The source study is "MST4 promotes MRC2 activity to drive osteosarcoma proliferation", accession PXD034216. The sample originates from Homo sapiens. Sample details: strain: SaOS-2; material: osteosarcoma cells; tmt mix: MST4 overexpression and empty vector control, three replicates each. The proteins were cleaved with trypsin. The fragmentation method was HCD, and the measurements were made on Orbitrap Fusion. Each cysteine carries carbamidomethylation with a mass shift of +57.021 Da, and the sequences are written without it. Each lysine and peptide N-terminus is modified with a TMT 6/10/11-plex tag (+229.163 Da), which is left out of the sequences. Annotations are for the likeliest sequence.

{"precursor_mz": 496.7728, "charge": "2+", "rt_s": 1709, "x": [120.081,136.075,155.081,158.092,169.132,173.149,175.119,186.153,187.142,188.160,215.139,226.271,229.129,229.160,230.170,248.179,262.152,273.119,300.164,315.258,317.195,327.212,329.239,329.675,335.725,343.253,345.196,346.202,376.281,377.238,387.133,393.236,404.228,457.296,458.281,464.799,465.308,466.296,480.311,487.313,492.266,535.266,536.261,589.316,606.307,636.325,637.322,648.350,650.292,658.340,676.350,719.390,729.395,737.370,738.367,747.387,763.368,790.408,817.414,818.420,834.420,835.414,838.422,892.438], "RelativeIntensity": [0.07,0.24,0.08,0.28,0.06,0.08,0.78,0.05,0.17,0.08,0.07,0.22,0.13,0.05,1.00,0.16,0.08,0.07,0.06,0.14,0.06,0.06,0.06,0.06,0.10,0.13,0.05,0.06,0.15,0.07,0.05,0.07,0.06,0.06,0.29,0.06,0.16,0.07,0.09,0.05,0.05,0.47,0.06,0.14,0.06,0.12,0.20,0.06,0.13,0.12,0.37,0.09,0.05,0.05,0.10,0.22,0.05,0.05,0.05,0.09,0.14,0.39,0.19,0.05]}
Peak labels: y1+ +R at 175.12; y3+ +AA at 317.20; y4+ +S at 404.23; y5+ +M at 535.27; y6+ +D at 650.29; b1+ +I at 343.25; b2+ +D at 458.28; b3+ +M at 589.32; b4+ +S at 676.35; b5+ +A at 747.39; b6+ +A at 818.42; y1-NH3+ at 158.09; y2-NH3+ at 229.13; y3-NH3+ at 300.16; b4-H2O+ at 658.34; a1+ at 315.26; a5+ at 719.39; cleaved tag at 230.17
Best hit: IDMSAAR (99%)
Modifications: only the fixed ones
Elemental formula: C38[13C]4H74N11[15N]O13S
Monoisotopic mass: 991.5324 Da
Matched intensity: 51%
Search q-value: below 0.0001
Organism: Homo sapiens